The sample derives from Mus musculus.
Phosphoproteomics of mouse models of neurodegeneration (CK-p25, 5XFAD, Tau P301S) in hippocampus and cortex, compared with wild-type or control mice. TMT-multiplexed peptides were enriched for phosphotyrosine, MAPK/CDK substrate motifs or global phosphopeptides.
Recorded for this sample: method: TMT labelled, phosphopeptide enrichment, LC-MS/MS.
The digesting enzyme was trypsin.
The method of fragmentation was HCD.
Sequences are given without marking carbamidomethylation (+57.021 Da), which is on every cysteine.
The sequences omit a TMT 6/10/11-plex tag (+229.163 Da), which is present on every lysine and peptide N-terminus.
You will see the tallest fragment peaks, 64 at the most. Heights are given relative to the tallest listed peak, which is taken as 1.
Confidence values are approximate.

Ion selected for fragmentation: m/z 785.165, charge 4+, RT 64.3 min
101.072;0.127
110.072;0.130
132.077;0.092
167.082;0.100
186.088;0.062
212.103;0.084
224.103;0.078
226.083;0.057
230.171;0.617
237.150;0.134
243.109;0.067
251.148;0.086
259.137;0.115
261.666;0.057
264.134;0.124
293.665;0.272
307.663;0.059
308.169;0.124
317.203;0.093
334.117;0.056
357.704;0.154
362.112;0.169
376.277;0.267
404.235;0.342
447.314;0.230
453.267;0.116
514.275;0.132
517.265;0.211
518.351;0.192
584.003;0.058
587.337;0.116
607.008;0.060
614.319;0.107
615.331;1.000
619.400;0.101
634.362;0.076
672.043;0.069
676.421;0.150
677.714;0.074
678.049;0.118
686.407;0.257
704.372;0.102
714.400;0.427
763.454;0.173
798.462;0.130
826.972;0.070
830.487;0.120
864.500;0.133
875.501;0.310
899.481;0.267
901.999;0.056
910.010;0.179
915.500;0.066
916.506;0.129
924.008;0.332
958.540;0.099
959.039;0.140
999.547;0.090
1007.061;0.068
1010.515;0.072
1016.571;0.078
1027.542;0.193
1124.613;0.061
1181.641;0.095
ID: SSPNVANQPPS[Phospho]PGGKGPYTSGTAAK
Estimated confidence: firm, 99%
Modified residues: phosphorylation on S11; Theoretical neutral mass: 3136.6163 Da; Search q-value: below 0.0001; Protein match: Afadin (Afdn, Q9QZQ1); Taxon: Mus musculus; Measured neutral mass: 3136.631 Da
Fragment annotation:
615.331	b4
230.171	tag ion
714.400	b5
404.235	b2
875.501	y14^2+
376.277	y1
899.481	b7
686.407	a5
447.314	y2
1027.542	b8
518.351	y3
910.010	y15-98^2+
763.454	y6
362.112	int(PPS[Phospho])
676.421	y5
864.500	y7
798.462	y12^2+
101.072	immonium Q
587.337	a4
704.372	y17^3+
619.400	y4
1181.641	y10
317.203	b1
999.547	a8
212.103	int(PN)
1010.515	b8-17
826.972	y13^2+
1007.061	b17-98^2+
243.109	int(NQ)
186.088	int(AN)
1124.613	y9
584.003	y14^3+